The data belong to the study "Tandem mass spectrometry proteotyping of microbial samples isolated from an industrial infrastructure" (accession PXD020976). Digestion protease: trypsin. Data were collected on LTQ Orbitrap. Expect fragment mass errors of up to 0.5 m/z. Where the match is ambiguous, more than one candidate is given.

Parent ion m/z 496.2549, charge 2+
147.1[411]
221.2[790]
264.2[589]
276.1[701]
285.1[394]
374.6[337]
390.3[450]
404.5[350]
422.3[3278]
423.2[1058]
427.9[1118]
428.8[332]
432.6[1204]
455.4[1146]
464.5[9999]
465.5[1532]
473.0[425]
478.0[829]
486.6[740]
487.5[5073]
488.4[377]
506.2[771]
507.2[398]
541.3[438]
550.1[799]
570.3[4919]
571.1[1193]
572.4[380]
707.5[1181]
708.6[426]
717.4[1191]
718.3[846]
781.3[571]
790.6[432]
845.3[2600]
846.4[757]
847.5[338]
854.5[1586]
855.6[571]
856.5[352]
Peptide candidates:
1) HM[+15.9949]VADFKK - 99%
Mods: oxidation on M2
Chemical formula: C44H70N12O12S
Precursor error: -0.4 ppm
Bond coverage: 6 of 7
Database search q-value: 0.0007
Protein match: Iron-sulfur cluster biogenesis chaperone, mitochondrial (LEL_01046, A0A168KC58)
Precursor neutral mass: 990.495 Da
Peaks accounted for:
147.1[411] [y1+]
221.2[790] [unknown]
264.2[589] [unknown]
276.1[701] [unknown]
285.1[394] [b2+]
374.6[337] [unknown]
390.3[450] [unknown]
404.5[350] [unknown]
422.3[3278] [y3+]
423.2[1058] [y3+ isotope]
427.9[1118] [y7++]
428.8[332] [unknown]
432.6[1204] [unknown]
455.4[1146] [b4+]
464.5[9999] [unknown]
465.5[1532] [unknown]
473.0[425] [unknown]
478.0[829] [unknown]
486.6[740] [unknown]
487.5[5073] [precursor-H2O++]
488.4[377] [unknown]
506.2[771] [unknown]
507.2[398] [unknown]
541.3[438] [unknown]
550.1[799] [unknown]
570.3[4919] [b5+]
571.1[1193] [b5+ isotope]
572.4[380] [unknown]
707.5[1181] [y6+]
708.6[426] [y6+ isotope]
717.4[1191] [b6+]
718.3[846] [unknown]
781.3[571] [unknown]
790.6[432] [unknown]
845.3[2600] [b7+]
846.4[757] [b7+ isotope]
847.5[338] [unknown]
854.5[1586] [y7+]
855.6[571] [y7+ isotope]
856.5[352] [unknown]